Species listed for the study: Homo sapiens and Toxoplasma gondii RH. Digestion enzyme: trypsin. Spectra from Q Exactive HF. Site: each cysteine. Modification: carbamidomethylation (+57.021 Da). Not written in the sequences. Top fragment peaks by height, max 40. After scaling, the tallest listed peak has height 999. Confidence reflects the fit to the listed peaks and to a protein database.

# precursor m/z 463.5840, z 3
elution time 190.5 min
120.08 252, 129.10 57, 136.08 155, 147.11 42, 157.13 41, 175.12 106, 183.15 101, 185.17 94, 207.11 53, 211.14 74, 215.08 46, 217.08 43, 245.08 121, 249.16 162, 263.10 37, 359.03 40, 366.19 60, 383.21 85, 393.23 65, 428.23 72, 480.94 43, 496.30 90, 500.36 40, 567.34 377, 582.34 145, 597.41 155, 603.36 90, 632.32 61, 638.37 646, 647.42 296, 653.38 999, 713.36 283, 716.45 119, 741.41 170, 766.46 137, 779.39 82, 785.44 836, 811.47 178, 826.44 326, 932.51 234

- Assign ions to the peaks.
  175.12: y_1
383.21: y_3
496.30: y_4
567.34: y_5
638.37: y_6
785.44: y_7
393.23: y_7^2
932.51: y_8
366.19: y_3-NH3
185.17: a_2
217.08: internal DE-CO
245.08: internal DE
120.08: F immonium

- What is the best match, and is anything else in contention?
  1. LVDEFFAALHAR, 99%